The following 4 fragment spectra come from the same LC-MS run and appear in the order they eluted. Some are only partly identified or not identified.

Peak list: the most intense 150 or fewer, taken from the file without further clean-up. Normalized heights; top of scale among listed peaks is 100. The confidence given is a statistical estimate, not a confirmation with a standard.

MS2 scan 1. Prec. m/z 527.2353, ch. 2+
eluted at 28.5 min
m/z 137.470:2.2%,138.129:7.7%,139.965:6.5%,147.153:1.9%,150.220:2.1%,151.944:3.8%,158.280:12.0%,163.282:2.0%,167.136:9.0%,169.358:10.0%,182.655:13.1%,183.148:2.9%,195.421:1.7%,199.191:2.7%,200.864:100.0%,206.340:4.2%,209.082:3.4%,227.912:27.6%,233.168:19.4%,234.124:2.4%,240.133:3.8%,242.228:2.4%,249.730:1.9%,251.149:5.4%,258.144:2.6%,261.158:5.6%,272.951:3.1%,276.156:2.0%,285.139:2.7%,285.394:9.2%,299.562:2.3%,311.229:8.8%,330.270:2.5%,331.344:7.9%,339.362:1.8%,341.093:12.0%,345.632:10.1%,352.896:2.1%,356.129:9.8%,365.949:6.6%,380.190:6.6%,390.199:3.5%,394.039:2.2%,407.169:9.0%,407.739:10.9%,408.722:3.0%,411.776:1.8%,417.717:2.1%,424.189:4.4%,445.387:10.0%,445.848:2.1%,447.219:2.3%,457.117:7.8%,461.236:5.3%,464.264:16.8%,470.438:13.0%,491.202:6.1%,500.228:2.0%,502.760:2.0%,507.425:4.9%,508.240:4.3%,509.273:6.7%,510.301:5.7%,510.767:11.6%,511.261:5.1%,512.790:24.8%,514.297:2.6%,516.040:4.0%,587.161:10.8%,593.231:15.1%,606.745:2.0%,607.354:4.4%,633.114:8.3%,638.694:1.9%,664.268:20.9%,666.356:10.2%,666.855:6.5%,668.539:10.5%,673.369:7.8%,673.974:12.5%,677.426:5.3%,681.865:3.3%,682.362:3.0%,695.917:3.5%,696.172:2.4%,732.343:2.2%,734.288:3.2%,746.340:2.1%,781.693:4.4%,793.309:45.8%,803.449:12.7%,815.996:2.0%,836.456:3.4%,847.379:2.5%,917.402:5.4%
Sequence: FLQ[+0.9840]AAN[+0.9840]AC[+58.0055]R 30%
Ion assignments:
261.16: b2
390.20: b3
407.17: y3
461.24: b4
593.23: y5
664.27: y6
793.31: y7

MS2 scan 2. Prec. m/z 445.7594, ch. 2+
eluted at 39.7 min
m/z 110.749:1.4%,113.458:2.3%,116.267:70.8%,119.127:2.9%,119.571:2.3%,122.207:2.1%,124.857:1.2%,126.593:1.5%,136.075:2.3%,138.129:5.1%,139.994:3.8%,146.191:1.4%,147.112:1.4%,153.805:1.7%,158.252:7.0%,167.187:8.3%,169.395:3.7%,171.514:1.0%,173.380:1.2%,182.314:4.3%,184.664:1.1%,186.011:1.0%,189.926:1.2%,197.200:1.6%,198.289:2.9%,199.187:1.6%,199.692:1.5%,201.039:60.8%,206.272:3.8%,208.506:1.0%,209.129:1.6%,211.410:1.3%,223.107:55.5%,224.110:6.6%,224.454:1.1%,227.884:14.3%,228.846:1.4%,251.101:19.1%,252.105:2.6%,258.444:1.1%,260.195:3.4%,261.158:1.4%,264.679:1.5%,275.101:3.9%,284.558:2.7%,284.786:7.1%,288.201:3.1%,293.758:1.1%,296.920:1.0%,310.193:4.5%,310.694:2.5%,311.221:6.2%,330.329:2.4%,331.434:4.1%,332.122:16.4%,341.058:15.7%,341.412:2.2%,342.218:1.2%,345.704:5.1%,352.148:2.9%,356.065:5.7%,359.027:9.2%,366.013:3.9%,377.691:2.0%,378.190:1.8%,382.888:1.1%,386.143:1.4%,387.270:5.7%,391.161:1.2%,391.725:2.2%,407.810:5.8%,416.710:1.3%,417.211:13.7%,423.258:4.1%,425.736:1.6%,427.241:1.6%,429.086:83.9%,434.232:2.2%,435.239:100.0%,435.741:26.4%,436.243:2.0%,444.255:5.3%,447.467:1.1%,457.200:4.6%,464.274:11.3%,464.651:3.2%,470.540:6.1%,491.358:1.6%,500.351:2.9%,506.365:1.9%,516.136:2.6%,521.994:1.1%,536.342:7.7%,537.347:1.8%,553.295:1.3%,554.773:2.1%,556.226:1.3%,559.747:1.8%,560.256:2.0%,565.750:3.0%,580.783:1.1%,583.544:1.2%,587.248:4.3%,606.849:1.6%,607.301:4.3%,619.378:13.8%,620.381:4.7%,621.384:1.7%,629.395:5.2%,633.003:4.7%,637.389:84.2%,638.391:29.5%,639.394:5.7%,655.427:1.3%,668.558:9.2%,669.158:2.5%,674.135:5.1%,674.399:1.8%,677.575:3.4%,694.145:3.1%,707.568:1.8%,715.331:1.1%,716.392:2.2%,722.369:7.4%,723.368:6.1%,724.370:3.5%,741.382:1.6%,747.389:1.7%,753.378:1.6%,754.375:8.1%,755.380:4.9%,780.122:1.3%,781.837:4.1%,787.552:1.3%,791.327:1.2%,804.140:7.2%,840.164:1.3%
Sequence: FNQ[Deamidated]IVLR 35%; FN[Deamidated]QIVLR 15%
Localization is not certain.
Ion assignments, taking the likeliest candidate:
288.20: y2
387.27: y3
391.16: b3
500.35: y4
629.40: y5
716.39: b6

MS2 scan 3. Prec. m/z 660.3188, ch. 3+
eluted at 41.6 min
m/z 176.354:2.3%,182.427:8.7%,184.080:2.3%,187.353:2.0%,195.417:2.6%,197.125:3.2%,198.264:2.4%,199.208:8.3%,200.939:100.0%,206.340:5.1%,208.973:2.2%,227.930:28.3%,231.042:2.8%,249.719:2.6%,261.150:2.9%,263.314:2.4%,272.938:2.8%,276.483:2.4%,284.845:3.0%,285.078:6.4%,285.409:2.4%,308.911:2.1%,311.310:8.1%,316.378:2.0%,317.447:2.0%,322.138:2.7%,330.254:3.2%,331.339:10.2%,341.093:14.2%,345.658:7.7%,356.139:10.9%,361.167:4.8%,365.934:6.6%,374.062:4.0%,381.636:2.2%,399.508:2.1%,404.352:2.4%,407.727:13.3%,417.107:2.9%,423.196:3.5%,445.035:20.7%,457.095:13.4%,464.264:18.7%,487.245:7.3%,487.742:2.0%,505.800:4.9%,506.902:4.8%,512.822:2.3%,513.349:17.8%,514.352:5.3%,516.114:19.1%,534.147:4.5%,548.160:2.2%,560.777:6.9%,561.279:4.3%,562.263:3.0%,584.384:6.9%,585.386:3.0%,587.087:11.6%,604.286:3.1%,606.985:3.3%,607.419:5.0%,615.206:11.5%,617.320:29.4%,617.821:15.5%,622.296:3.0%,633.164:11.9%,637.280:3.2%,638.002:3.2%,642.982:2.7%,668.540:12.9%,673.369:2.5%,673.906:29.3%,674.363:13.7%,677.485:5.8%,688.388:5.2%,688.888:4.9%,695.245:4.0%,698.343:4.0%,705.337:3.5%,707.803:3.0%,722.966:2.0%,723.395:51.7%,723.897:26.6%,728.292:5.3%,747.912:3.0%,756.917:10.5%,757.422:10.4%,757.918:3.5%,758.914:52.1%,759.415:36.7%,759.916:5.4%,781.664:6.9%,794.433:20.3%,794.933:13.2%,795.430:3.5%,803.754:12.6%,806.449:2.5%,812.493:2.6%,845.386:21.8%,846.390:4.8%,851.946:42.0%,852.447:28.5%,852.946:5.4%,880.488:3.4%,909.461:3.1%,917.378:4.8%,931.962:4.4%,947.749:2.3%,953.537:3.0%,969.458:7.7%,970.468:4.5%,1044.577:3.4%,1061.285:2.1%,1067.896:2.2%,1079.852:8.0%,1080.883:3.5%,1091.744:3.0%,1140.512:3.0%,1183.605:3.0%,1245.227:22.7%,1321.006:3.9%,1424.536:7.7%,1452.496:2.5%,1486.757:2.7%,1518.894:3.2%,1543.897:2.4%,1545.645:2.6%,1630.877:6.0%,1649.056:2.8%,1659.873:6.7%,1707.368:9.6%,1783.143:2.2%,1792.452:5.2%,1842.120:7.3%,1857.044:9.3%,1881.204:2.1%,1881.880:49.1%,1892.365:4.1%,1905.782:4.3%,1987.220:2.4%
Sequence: C[+58.0055]DN[+0.9840]AAVILFKPDLDEQ[+0.9840]K 90%
Ion assignments:
374.06: b3-H2O
423.20: y7++
487.25: y8++
487.74: y8++ isotope
534.15: b5
560.78: y9++
561.28: y9++ isotope
615.21: b6-H2O
617.32: y10++
617.82: y10++ isotope
723.40: y12++
723.90: y12++ isotope
728.29: b7-H2O
758.91: y13++
759.42: y13++ isotope
759.92: y13++ 2nd isotope
794.43: y14++
794.93: y14++ isotope
795.43: y14++ 2nd isotope
845.39: y7
846.39: y7 isotope
851.95: y15++
852.45: y15++ isotope
852.95: y15++ 2nd isotope
909.46: y16++

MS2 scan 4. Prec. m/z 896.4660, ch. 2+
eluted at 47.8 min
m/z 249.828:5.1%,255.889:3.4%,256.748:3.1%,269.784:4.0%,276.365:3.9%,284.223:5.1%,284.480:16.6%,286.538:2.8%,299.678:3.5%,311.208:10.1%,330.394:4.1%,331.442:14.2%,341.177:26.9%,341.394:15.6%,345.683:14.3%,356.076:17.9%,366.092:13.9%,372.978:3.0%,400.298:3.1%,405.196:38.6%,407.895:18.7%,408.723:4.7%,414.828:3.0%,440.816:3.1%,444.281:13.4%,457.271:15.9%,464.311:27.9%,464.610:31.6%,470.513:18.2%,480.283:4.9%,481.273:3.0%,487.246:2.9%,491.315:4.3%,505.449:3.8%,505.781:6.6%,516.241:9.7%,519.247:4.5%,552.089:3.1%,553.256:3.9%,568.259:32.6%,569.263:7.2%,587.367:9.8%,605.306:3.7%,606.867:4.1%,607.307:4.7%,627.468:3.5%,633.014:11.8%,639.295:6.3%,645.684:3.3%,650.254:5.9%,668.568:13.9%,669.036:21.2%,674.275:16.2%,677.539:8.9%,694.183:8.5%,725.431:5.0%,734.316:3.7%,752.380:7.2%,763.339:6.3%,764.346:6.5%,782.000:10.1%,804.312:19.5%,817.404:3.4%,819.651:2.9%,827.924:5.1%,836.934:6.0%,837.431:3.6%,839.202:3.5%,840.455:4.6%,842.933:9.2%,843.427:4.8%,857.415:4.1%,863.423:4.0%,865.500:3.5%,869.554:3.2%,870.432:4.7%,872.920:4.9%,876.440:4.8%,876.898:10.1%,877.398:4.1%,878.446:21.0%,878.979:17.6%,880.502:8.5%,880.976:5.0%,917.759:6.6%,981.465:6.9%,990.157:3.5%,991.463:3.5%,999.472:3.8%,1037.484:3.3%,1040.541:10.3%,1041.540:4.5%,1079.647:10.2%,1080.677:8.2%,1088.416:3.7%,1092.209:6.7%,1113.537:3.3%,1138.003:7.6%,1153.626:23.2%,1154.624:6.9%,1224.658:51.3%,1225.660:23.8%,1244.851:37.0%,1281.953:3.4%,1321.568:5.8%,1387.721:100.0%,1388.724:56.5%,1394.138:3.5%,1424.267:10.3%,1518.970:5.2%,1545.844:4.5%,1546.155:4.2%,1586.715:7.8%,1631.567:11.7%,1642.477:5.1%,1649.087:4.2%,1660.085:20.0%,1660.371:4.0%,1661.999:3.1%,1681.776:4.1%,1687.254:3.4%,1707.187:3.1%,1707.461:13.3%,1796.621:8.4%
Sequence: THLLFLDAELAYPTST 90%
Bond coverage: 7 of 15
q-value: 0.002
Ion assignments:
405.20: y4
568.26: y5
569.26: y5 isotope
639.30: y6
725.43: b6
752.38: y7
827.92: b15-H2O++
836.93: b15++
837.43: b15++ isotope
840.46: b7
1040.54: b9
1041.54: b9 isotope
1153.63: b10
1154.62: b10 isotope
1224.66: b11
1225.66: b11 isotope
1387.72: b12
1388.72: b12 isotope

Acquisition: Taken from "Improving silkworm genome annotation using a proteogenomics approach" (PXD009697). Origin (species): Bombyx mori. The proteins underwent trypsin digestion. Measurements were performed with LTQ Orbitrap as the instrument.